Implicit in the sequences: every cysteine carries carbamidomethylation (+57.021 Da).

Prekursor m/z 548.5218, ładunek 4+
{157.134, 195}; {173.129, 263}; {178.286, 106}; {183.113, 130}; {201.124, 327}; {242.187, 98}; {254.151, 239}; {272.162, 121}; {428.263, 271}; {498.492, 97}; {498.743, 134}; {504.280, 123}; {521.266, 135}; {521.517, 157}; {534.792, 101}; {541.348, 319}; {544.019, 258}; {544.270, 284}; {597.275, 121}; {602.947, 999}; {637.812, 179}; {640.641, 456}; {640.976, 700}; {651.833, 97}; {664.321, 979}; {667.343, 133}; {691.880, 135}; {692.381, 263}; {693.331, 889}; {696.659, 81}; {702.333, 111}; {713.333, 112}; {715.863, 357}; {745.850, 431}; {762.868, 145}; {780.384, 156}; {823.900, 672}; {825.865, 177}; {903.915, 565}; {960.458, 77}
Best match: LSALCSEGAHDQVYETVRR [probable, 90%]
Mods: only the fixed ones
Molecular formula: C91H147N29O32S
Calculated monoisotopic mass: 2190.0488 Da
Precursor mass error: +4.3 ppm
Bond coverage: 8 of 18
From protein: Fatty acid metabolism regulator protein (fadR, P0A8V8)
Position in protein: 196-214
Taxon: Escherichia coli
Peak labels:
- y15+++, 602.95
- y17+++, 664.32
- y18+++, 693.33
- y16+++ iso1, 640.98
- y14++, 823.90
- y15++, 903.92
- y16+++, 640.64
- y12++, 715.86
- b2, 201.12
- precursor-NH3++++, 544.27
- a2, 173.13
- precursor-H2O++++, 544.02
- b3-H2O, 254.15
- y13++, 780.38
- y17++++ iso1, 498.74
- b2-H2O, 183.11
- b3, 272.16
- y17++++, 498.49
- y10++, 651.83
- y16++, 960.46

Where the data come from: Organism of origin: Escherichia coli. Recorded for this sample: fraction: peptide SEC fraction 10. The enzyme used for digestion was trypsin. Recorded with HCD fragmentation (instrument: Orbitrap Fusion Lumos).